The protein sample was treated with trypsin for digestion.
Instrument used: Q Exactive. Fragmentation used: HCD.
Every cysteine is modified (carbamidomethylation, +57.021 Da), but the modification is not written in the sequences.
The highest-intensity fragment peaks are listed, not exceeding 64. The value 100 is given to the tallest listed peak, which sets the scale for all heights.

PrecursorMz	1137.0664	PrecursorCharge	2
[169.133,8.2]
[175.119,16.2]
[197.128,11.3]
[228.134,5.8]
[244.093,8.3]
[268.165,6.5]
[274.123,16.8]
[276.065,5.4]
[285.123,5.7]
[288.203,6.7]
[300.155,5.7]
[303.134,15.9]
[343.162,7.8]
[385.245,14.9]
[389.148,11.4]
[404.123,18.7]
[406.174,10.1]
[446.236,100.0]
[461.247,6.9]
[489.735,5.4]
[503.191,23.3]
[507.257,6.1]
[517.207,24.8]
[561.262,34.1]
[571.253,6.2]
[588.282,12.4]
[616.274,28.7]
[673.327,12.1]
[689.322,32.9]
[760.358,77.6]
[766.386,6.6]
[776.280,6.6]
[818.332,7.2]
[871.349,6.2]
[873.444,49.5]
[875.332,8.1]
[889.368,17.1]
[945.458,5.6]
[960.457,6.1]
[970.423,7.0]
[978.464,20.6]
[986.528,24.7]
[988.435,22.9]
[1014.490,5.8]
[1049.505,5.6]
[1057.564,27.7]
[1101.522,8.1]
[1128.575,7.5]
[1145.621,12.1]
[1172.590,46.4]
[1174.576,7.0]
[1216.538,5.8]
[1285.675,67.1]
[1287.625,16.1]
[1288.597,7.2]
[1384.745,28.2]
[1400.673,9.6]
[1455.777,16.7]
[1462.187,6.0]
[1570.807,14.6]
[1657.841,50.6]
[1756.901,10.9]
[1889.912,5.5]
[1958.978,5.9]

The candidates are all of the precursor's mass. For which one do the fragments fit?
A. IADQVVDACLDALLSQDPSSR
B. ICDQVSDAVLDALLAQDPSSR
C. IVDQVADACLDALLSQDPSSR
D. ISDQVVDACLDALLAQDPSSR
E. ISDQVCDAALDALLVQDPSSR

Option B: ICDQVSDAVLDALLAQDPSSR.

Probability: 0.90
Annotation: y1 = 175.12; int. QV = 228.13; int. DQ = 244.09; b2 = 274.12; int. CD = 276.07; int. LDA = 300.16; int. DQV = 343.16; b3 = 389.15; int. CDQ = 404.12; y4 = 446.24; int. CDQV = 503.19; b4 = 517.21; y5 = 561.26; a5 = 588.28; b5 = 616.27; y6 = 689.32; y7 = 760.36; b7 = 818.33; y8 = 873.44; b8 = 889.37; b9-H2O = 970.42; y9 = 986.53; b9 = 988.44; y10 = 1057.56; b10 = 1101.52; y11 = 1172.59; b11 = 1216.54; y12 = 1285.68; y13 = 1384.75; b13 = 1400.67; y14 = 1455.78; y15 = 1570.81; y16 = 1657.84; y17 = 1756.90